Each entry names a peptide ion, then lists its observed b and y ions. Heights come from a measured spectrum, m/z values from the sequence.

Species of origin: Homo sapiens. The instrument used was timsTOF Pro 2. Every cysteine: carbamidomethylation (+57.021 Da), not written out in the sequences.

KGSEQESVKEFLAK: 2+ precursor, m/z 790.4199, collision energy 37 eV
331.234	18 y_3
402.198	93 b_4
478.302	38 y_4
530.257	17 b_5
607.345	37 y_5
735.440	73 y_6
845.400	17 b_8
921.540	18 y_8
1050.583	20 y_9
1102.537	58 b_10
1249.606	18 b_11
1362.690	57 b_12
1451.738	100 y_13

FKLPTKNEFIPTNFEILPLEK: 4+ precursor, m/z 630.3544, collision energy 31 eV
276.171	41 b_2
389.239	13 y_3
389.255	12 b_3
486.292	100 y_4
486.307	23 b_4
553.306	23 b_9^2
599.376	80 y_5
609.848	44 b_10^2
658.374	30 b_11^2
712.460	50 y_6
765.919	22 b_13^2
841.503	35 y_7
903.975	42 b_15^2
988.571	28 y_8
1203.662	31 y_10
1218.688	26 b_10

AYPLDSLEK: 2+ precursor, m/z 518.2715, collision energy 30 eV
389.239	68 y_3
476.271	34 y_4
591.298	56 y_5
704.383	100 y_6
801.435	14 y_7

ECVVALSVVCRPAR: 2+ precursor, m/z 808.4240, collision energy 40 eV
343.209	18 y_3
389.149	80 b_3
488.217	84 b_4
499.310	100 y_4
559.254	38 b_5
659.341	49 y_5
672.339	16 b_6
758.409	90 y_6
858.439	59 b_8
944.509	23 y_8
1057.594	18 y_9
1128.631	74 y_10

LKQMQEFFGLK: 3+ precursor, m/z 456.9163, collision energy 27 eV
251.146	100 b_4^2
317.218	58 y_3
464.287	70 y_4
555.276	78 b_9^2
611.355	15 y_5
611.818	16 b_10^2
740.398	79 y_6
868.456	18 y_7
1127.555	18 y_9

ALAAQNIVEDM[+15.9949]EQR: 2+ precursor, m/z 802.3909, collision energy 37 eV
682.388	79 b_7
823.325	100 y_6
910.499	88 b_9
922.393	20 y_7
1277.579	18 y_10
1348.616	41 y_11

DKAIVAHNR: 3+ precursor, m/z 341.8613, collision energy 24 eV
213.614	100 y_3^2
249.133	53 y_4^2
289.162	10 y_2
298.667	77 y_5^2
315.166	17 b_3
355.209	39 y_6^2
368.211	31 b_7^2
426.221	9 y_3
428.250	50 b_4
497.258	86 y_4
596.326	71 y_5
709.410	49 y_6
780.448	23 y_7

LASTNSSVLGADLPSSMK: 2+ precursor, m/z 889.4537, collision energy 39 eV
272.160	30 b_3
365.185	56 y_3
373.208	42 b_4
452.217	7 y_4
487.251	36 b_5
549.270	100 y_5
574.283	21 b_6
661.315	23 b_7
662.354	49 y_6
760.384	36 b_8
777.381	53 y_7
848.418	13 y_8
873.468	7 b_9
905.440	83 y_9
930.489	28 b_10
1001.526	7 b_11
1018.524	59 y_10
1116.553	7 b_12
1117.592	7 y_11
1204.624	46 y_12
1229.637	8 b_13
1291.656	26 y_13
1326.690	18 b_14
1405.699	18 y_14
1413.722	7 b_15
1506.747	13 y_15
1593.779	7 y_16

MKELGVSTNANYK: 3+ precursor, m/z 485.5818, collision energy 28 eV
310.176	15 y_2
389.185	40 b_3
495.256	100 y_4
559.291	48 b_5
609.299	87 y_5
710.347	36 y_6
797.379	73 y_7

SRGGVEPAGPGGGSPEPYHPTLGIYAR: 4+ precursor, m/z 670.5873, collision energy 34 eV
514.288	12 y_9^2
522.303	52 y_4
579.325	35 y_5
586.294	12 b_6
754.384	45 b_8
757.394	41 y_13^2
793.457	100 y_7
811.406	38 b_9
890.509	34 y_8
1166.555	12 b_14
1287.684	12 y_11

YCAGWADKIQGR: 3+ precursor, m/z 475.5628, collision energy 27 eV
301.193	53 y_5^2
324.101	16 b_2
360.199	33 y_3
394.225	100 y_7^2
452.160	37 b_4
473.283	56 y_4
487.264	24 y_8^2
515.775	50 y_9^2
551.294	20 y_10^2
601.378	82 y_5
631.309	52 y_11^2
716.405	67 y_6
787.442	66 y_7
1030.543	33 y_9

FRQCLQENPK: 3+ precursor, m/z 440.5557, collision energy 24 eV
244.166	55 y_2
304.177	87 b_2
487.251	40 y_4
586.796	100 y_9^2
592.266	18 b_4
615.310	38 y_5

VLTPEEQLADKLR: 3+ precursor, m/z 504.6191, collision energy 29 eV
314.207	22 b_3
358.227	100 y_6^2
416.298	58 y_3
486.777	69 y_8^2
531.325	36 y_4
551.299	82 y_9^2
599.825	88 y_10^2
602.362	28 y_5
650.349	28 y_11^2
715.446	100 y_6
797.404	33 b_7
843.505	25 y_7
972.547	11 y_8
1101.590	52 y_9
1198.643	15 y_10

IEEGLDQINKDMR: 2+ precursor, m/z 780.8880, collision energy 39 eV
243.134	50 b_2
306.159	100 y_2
372.177	54 b_3
421.186	10 y_3
429.198	53 b_4
542.282	40 b_5
549.281	24 y_4
657.309	49 b_6
663.324	71 y_5
776.408	19 y_6
785.368	79 b_7
898.452	42 b_8
904.467	37 y_7
1019.494	76 y_8
1132.578	10 y_9
1140.589	35 b_10
1189.599	51 y_10
1255.616	50 b_11
1318.642	33 y_11
1386.657	28 b_12
1447.685	21 y_12